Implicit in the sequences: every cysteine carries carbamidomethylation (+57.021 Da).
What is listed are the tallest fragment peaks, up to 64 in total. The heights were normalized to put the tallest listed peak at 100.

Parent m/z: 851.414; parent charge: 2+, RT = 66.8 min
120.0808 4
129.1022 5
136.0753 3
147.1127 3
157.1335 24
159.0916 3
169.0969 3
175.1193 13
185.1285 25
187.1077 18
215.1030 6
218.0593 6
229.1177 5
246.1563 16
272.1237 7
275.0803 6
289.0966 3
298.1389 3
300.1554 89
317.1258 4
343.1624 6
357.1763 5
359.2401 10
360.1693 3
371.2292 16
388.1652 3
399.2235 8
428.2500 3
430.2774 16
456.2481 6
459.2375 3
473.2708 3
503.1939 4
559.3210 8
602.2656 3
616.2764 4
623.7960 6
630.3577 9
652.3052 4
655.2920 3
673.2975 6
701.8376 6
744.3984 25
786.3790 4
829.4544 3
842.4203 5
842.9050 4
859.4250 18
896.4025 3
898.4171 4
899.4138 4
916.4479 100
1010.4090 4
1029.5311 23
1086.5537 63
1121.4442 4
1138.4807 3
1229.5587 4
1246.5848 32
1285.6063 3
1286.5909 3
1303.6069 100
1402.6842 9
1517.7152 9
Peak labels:
* 175.12 = y(1) +R
* 246.16 = y(2) +A
* 359.24 = y(3) +L
* 430.28 = y(4) +A
* 559.32 = y(5) +E
* 630.36 = y(6) +A
* 744.40 = y(7) +N
* 859.43 = y(8) +D
* 916.45 = y(9) +G
* 1029.53 = y(10) +L
* 1086.55 = y(11) +G
* 1246.58 = y(12) +C
* 623.80 = y(12)^2
* 1303.61 = y(13) +G
* 652.31 = y(13)^2
* 1402.68 = y(14) +V
* 701.84 = y(14)^2
* 185.13 = b(2) +AL
* 300.16 = b(3) +D
* 399.22 = b(4) +V
* 456.25 = b(5) +G
* 616.28 = b(6) +C
* 673.30 = b(7) +G
* 786.38 = b(8) +L
* 899.41 = y(9)-17
* 1229.56 = y(12)-17
* 1285.61 = y(13)-18
* 1286.59 = y(13)-17
* 655.29 = b(7)-18
* 157.13 = a(2)
* 371.23 = a(4)
* 428.25 = a(5)
* 842.91 = precursor-17^2
* 187.11 = int DV-28
* 215.10 = int DV
* 218.06 = int GC
* 229.12 = int LD
* 272.12 = int DVG
* 275.08 = int GCG
* 317.13 = int VGC
* 343.16 = int GLGD
* 388.17 = int GCGL
Peptide call: ALDVGCGLGDNAEALAR (0.99)
PTMs: only the fixed ones
Molecular formula: C69H116N22O26S
Matched intensity: 90%
Cleavages seen: 15 of 16

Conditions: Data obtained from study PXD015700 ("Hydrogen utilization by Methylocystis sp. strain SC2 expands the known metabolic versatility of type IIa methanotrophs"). Material from Methylocystis hydrogenophila was analysed. Protease for the digest: trypsin. Analysis was carried out on Q Exactive.